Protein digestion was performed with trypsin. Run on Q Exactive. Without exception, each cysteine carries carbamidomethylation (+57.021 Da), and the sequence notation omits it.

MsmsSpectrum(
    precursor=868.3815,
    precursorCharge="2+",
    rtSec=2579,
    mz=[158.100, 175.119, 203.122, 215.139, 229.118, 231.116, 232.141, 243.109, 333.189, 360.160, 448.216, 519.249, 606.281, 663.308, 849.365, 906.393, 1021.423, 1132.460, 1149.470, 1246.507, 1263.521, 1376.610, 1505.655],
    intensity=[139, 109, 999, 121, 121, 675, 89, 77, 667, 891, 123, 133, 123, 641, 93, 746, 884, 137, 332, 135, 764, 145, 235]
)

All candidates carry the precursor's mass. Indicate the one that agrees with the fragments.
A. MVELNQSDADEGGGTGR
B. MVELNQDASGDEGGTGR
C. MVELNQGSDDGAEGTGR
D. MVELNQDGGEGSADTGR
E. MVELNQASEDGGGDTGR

Candidate D.

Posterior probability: 99%
Ions assigned:
175.119,y1
203.122,a2
229.118,internal-VE
231.116,b2
232.141,y2
243.109,internal-NQ
333.189,y3
360.160,b3
448.216,y4
519.249,y5
606.281,y6
663.308,y7
849.365,y9
906.393,y10
1021.423,y11
1132.460,y12-NH3
1149.470,y12
1263.521,y13
1376.610,y14
1505.655,y15